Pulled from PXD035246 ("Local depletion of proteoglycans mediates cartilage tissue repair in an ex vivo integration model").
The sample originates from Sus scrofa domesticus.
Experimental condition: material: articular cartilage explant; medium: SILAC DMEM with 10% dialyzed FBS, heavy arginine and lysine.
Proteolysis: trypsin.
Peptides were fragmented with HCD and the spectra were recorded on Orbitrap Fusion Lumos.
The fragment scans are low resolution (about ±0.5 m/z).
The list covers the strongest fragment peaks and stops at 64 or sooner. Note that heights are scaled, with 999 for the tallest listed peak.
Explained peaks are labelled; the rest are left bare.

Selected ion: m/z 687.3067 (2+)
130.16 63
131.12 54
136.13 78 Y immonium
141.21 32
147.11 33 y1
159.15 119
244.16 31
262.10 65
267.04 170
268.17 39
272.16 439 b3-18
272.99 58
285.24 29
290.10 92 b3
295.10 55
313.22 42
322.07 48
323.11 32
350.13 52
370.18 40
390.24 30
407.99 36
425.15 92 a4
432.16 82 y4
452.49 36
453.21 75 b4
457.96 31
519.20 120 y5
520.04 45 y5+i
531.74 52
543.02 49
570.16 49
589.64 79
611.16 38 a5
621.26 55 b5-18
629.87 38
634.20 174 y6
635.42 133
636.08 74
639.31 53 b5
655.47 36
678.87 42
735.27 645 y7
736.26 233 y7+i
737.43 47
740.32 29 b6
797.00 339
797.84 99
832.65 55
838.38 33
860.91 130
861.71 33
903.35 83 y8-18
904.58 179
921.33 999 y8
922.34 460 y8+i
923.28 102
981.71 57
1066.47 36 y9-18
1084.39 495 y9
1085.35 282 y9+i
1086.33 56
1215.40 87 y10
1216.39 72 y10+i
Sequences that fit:
1) GTMYWTDSGLDK - secure, 99%
Modified residues: none | Chemical formula: C60H88N14O21S | Calculated monoisotopic mass: 1372.5969 Da | Precursor mass error: +1.4 ppm | Matched intensity: 64% | Bond coverage: 8 of 11 | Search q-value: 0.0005 | Measured neutral mass: 1372.599 Da